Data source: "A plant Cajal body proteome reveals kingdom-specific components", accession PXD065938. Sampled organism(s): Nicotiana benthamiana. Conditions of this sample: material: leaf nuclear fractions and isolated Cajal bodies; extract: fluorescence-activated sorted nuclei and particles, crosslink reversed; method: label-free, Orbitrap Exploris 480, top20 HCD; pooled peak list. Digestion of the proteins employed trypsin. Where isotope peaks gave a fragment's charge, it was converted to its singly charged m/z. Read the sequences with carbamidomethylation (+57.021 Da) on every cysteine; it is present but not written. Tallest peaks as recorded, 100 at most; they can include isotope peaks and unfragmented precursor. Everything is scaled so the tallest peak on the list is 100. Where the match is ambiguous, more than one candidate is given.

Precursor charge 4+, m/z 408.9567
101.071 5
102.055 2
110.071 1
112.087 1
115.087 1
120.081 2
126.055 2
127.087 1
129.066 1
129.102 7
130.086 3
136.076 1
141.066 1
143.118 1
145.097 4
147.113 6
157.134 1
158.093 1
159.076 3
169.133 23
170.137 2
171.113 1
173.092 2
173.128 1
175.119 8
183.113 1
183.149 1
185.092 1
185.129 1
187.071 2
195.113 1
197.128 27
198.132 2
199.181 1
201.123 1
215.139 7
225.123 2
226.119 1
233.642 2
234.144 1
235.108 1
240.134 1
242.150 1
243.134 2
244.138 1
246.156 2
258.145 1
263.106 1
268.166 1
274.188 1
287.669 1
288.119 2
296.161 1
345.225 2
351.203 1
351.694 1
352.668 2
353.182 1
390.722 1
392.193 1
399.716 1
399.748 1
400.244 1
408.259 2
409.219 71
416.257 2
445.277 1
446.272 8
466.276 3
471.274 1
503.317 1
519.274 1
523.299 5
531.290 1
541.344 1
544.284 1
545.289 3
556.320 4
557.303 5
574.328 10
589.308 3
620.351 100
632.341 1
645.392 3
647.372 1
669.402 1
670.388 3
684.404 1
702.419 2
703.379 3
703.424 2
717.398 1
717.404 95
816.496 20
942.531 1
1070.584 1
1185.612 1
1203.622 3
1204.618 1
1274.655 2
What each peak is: 129.102 (y1-H2O); 147.113 (y1); 101.071 (imm. Q); 145.097 (a2); 1203.622 (y10); 130.086 (y1-NH3); 173.092 (b2); 102.055 (imm. E); 1274.655 (y11); 288.119 (b3); 1070.584 (y9-H2O); 942.531 (y8-NH3); 1204.618 (y10 isotope); 258.145 (y2-H2O); 1185.612 (y10-H2O); 647.372 (y5); 471.274 (y8-H2O++); 519.274 (y4)
Best hit: TADAADEQALKDKEK
Assignment confidence: high
PTMs: none
Elemental formula: C67H113N19O28
Monoisotopic mass: 1631.8002 Da
Cleavages seen: 7 of 14
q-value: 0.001
Observed mass: 1631.798 Da
Order taken from the database: T1-A2, D6-L10, D12-E14